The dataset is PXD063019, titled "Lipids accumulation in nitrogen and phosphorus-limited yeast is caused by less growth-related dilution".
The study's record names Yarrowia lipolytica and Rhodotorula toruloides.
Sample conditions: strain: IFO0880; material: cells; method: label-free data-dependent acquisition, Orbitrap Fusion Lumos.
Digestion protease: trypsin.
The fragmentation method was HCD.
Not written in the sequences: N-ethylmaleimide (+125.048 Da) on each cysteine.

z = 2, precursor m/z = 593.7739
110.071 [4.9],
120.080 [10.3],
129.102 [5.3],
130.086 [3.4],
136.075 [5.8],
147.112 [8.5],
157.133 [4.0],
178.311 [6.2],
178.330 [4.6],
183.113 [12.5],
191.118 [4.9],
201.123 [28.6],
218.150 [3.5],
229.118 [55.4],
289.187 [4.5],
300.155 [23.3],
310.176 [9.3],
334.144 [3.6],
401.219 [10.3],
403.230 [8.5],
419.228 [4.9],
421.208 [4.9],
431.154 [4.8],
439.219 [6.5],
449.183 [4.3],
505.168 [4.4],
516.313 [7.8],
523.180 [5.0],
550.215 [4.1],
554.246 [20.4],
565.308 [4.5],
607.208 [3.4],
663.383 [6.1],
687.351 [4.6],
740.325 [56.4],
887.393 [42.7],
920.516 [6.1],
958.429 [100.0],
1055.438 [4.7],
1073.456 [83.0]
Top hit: IDAFWDEYK
Estimated probability: 99%
Other contenders: none
PTMs: none
Elemental formula: C57H75N11O17
Cleavages seen: 8 of 8
Precursor neutral mass: 1185.533 Da
Fragment matches: 120.080 [immonium F]; 129.102 [y1-H2O]; 130.086 [y1-NH3]; 136.075 [immonium Y]; 147.112 [y1]; 201.123 [a2]; 229.118 [b2]; 300.155 [b3]; 310.176 [y2]; 421.208 [y3-H2O]; 431.154 [internal WDE]; 439.219 [y3]; 449.183 [internal FWD]; 554.246 [y4]; 740.325 [y5]; 887.393 [y6]; 958.429 [y7]; 1055.438 [y8-H2O]; 1073.456 [y8]